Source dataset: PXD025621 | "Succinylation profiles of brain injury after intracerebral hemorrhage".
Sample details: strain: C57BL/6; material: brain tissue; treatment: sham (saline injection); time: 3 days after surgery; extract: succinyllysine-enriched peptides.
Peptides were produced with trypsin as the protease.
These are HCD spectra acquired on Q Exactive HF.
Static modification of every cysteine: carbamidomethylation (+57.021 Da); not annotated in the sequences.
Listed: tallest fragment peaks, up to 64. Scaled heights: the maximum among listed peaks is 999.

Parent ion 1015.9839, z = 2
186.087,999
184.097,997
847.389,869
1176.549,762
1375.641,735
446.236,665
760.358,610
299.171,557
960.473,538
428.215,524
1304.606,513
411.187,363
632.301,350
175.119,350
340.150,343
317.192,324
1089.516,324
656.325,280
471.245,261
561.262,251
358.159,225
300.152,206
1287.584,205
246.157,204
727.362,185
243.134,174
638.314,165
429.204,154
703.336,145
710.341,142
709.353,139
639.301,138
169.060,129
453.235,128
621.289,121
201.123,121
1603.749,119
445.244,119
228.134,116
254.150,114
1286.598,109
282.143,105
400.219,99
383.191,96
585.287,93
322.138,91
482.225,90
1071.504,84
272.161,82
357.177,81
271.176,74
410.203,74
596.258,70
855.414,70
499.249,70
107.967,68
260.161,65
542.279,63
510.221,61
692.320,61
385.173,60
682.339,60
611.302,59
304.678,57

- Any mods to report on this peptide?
  Yes. Modification(s): succinylation on K5.

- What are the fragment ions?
  169.060 is b2-NH3 | 175.119 is y1 | 186.087 is b2 | 201.123 is int. LS | 228.134 is int. NL | 243.134 is int. LE | 246.157 is y2 | 271.176 is a3 | 282.143 is b3-NH3 | 299.171 is b3 | 317.192 is y3 | 340.150 is int. EK(+100.02)-H2O | 357.177 is int. NLE | 358.159 is int. EK(+100.02) | 400.219 is a4 | 410.203 is b4-H2O | 411.187 is b4-NH3 | 428.215 is b4 | 429.204 is y4-NH3 | 446.236 is y4 | 453.235 is int. LEK(+100.02)-H2O | 471.245 is int. LEK(+100.02) | 542.279 is int. LEK(+100.02)A | 561.262 is y5 | 585.287 is int. NLEK(+100.02) | 632.301 is y6 | 638.314 is b5-H2O | 639.301 is b5-NH3 | 656.325 is b5 | 703.336 is y7 | 709.353 is b6-H2O | 710.341 is b6-NH3 | 727.362 is b6 | 760.358 is y8 | 847.389 is y9 | 855.414 is b7 | 960.473 is y10 | 1071.504 is b9 | 1089.516 is y11 | 1176.549 is y12 | 1286.598 is y13-H2O | 1287.584 is y13-NH3 | 1304.606 is y13 | 1375.641 is y14 | 1603.749 is y15

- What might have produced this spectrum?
  1. ANLEK(+100.02)AQSELSGAADEAAR (very high)